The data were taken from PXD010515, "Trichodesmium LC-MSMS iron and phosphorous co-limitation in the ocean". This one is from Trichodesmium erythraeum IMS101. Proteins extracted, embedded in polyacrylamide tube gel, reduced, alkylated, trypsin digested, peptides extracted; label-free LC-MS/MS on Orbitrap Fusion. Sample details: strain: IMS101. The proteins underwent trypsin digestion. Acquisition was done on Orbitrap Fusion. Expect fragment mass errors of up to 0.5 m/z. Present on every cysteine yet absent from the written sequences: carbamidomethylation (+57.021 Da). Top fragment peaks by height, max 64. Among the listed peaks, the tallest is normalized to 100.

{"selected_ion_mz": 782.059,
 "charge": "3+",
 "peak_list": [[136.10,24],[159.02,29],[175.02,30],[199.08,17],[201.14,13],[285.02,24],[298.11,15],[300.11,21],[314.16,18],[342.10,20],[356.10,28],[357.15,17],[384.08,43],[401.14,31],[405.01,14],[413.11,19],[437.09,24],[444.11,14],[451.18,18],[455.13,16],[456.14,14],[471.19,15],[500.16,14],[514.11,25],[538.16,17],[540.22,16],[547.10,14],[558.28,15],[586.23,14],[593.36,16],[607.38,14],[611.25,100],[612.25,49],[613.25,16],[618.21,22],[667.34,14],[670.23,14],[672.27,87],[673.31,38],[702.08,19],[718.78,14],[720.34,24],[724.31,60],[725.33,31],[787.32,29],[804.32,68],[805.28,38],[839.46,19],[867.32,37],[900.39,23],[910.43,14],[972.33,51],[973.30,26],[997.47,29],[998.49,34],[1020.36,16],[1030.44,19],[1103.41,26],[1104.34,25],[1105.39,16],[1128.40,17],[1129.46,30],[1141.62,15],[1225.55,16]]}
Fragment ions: 136.10: Imm-Y, 159.02: Imm-W, 175.02: y1, 201.14: y3(2+), 285.02: b2, 356.10: b3, 384.08: y3-NH3, 401.14: y3, 437.09: b4-H2O, 451.18: b7(2+), 455.13: b4, 514.11: y4, 611.25: y5, 612.25: y5 iso1, 618.21: b5, 724.31: y6, 725.33: y6 iso1, 804.32: b6, 805.28: b6 iso1, 839.46: y7, 867.32: b15(2+), 910.43: y8, 972.33: b8, 973.30: b8 iso1, 997.47: y9, 1030.44: y18(2+), 1103.41: b9, 1128.40: y10
Assignment: FHAVYWPAMLMSADLPLPER
Posterior probability: 99%
Molecular formula: C110H162N26O27S2 | Intensity explained: 55% | Bond coverage: 17 of 19 | Protein match: Methionine--tRNA ligase (metG, Q114L1) | Residues: 275-294 | Taxon: Trichodesmium erythraeum | Measured neutral mass: 2343.155 Da | Stretches of unproven order: F1-H2, P18-E19